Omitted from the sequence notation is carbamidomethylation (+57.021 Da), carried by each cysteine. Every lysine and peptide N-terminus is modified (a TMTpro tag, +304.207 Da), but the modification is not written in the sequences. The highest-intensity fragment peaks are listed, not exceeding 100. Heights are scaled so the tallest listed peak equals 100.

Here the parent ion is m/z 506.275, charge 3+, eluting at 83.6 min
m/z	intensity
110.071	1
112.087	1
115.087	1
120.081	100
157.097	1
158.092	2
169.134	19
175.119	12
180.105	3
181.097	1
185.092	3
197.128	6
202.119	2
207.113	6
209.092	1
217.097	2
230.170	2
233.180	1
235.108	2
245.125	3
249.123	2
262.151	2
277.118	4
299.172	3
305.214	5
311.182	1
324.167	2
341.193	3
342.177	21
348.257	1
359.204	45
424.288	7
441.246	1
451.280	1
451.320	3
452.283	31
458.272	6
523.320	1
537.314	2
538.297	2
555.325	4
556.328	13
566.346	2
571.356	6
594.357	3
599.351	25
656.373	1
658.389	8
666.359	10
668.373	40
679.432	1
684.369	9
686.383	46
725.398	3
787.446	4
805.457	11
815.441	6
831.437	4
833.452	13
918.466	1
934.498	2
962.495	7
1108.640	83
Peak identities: {"y1 +R": 175.12, "y2 +S": 262.15, "y3 +P": 359.20, "y3++": 180.11, "y4 +V": 458.27, "y5 +P": 555.33, "y6 +E": 684.37, "y7 +F": 831.44, "y8 +S": 918.47, "b1 +F": 452.28, "b2 +F": 599.35, "b3 +S": 686.38, "b4 +F": 833.45, "b5 +E": 962.50, "y1-NH3": 158.09, "y2-NH3": 245.13, "y3-H2O": 341.19, "y3-NH3": 342.18, "y4-NH3": 441.25, "y5-H2O": 537.31, "y5-NH3": 538.30, "y6-H2O": 666.36, "b3-H2O": 668.37, "b4-H2O": 815.44, "a1": 424.29, "a2": 571.36, "a3": 658.39, "a4": 805.46, "a5": 934.50, "PS-CO internal": 157.10, "PV-CO internal": 169.13, "PS internal": 185.09, "PV internal": 197.13, "FS-CO internal": 207.11, "FS-H2O internal": 217.10, "FS internal": 235.11, "FE-CO internal": 249.12, "FE internal": 277.12, "imm(R-NH3)": 112.09, "imm(F)": 120.08, "tag ion": 305.21}
Best hit: FFSFEPVPSR [very strong, 99%]
Mods: only the fixed ones
Theoretical neutral mass: 1515.8047 Da
Explained intensity: 78%

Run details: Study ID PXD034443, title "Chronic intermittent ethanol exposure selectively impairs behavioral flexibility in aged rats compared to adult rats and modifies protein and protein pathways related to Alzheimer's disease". The sample originates from Rattus norvegicus. The sample: material: hippocampus; time: aged (70 weeks old at start); tmt mix: ethanol gavage and water gavage rats; fraction: 5. Proteolytic enzyme: trypsin. Tandem mass spectra were obtained on Q Exactive HF.